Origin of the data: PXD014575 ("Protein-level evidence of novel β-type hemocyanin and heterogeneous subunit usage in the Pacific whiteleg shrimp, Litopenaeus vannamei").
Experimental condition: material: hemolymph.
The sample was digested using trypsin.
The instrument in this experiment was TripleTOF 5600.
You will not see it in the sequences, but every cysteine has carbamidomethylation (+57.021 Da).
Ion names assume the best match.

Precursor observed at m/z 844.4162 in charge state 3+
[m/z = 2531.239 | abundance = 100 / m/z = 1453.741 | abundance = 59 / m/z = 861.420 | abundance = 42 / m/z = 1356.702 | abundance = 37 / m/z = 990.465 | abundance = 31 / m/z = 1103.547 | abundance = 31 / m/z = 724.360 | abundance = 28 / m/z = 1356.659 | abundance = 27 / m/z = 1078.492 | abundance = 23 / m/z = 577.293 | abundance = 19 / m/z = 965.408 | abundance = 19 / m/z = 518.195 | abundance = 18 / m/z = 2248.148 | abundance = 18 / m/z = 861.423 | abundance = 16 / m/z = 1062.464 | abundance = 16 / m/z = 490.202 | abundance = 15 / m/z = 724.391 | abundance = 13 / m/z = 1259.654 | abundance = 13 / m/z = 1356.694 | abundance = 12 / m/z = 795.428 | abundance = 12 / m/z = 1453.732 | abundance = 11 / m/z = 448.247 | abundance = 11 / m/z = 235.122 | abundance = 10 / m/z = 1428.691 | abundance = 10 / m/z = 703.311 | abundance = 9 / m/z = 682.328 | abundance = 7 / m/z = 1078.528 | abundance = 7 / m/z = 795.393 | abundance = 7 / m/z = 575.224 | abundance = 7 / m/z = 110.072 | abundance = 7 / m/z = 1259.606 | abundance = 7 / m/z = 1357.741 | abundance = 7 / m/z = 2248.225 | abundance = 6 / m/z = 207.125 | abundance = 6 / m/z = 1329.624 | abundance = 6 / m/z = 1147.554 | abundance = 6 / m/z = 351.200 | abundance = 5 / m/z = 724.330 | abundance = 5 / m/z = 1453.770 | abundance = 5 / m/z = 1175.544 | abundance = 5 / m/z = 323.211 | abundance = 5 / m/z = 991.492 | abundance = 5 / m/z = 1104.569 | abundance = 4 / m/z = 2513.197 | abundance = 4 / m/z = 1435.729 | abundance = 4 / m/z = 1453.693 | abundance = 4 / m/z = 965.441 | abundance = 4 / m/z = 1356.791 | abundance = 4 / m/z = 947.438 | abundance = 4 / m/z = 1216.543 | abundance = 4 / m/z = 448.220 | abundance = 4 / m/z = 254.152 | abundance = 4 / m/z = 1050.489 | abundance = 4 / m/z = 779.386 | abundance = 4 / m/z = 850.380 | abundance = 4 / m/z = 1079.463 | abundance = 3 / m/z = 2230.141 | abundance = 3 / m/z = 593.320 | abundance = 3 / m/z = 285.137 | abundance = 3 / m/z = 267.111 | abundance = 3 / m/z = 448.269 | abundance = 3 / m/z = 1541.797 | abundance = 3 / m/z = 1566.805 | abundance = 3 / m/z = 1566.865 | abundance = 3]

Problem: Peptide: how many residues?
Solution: A total of 23 residues.

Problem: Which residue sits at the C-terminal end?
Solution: Arginine, written R.

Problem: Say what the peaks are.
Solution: 110.07 is Imm-H, 254.15 is int. PGV, 267.11 is int. EH, 285.14 is int. HF, 351.20 is int. PPGV, 448.22 is int. GKFD, 448.25 is y4, 490.20 is a5, 518.20 is b5, 575.22 is b6, 577.29 is y5, 682.33 is int. PHGKFD, 703.31 is b7, 724.36 is y6, 850.38 is b8, 861.42 is y7, 965.41 is b9, 990.47 is y8, 1078.49 is b10, 1103.55 is y9, 1147.55 is a11, 1175.54 is b11, 1259.65 is y11, 1329.62 is b13, 1356.69 is y12, 1428.69 is b14, 1435.73 is y13-H2O, 1453.74 is y13, 1566.81 is y14, 2230.14 is y20-H2O, 2248.15 is y20, 2531.24 is prec

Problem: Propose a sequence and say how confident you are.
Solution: {"(pyro)-QGDPHGKFDLPPGVLEHFETATR": "firm, 99%"}

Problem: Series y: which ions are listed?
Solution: y4, y5, y6, y7, y8, y9, y11, y12, y13, y14 and y20.

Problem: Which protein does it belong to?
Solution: Hemocyanin (A0A1Y0DT76), residues 368 to 390 (not unique: other genes encoding it, 4).

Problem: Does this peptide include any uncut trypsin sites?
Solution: 1, namely after K7.

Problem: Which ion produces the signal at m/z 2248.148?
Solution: What appears at m/z 2248.148 is y20, namely the last 20 residues (PHGKFDLPPGVLEHFETATR), charge 1+.